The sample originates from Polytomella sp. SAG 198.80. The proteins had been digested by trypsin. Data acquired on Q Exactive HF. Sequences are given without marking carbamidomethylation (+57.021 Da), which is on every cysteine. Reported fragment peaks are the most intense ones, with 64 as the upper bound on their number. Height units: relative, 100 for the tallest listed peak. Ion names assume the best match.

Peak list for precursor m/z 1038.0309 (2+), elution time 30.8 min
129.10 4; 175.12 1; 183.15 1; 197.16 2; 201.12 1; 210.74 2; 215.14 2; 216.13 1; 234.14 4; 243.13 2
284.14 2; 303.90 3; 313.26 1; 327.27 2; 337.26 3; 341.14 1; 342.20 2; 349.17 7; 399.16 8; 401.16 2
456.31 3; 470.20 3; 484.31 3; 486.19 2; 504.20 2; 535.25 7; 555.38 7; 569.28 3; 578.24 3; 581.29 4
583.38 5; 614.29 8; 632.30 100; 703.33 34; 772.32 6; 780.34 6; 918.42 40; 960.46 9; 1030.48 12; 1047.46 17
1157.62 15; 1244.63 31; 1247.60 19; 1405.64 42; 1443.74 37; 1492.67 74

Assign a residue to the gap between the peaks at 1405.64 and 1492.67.
The match is serine (S): gap 87.03, residue mass 87.03.

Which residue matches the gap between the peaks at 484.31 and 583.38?
A gap of 99.07 fits valine (V), residue mass 99.07.

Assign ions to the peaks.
{"129.10": "y(1)-H2O", "201.12": "int. SL", "215.14": "int. LE-CO", "216.13": "y(2)-H2O", "234.14": "y(2)", "243.13": "int. LE", "284.14": "int. PW", "327.27": "a(3)", "337.26": "b(3)-H2O", "349.17": "y(3)", "399.16": "int. PWD", "456.31": "a(4)", "470.20": "int. APWD", "484.31": "b(4)", "486.19": "int. PWDS", "535.25": "y(4)", "555.38": "a(5)", "583.38": "b(5)", "614.29": "y(5)-H2O", "632.30": "y(5)", "703.33": "y(6)", "918.42": "y(8)", "1047.46": "y(9)", "1157.62": "b(11)", "1247.60": "y(11)", "1405.64": "y(13)", "1443.74": "b(14)", "1492.67": "y(14)"}

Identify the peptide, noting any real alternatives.
KILEVSGTSLESQAPWDSK 99%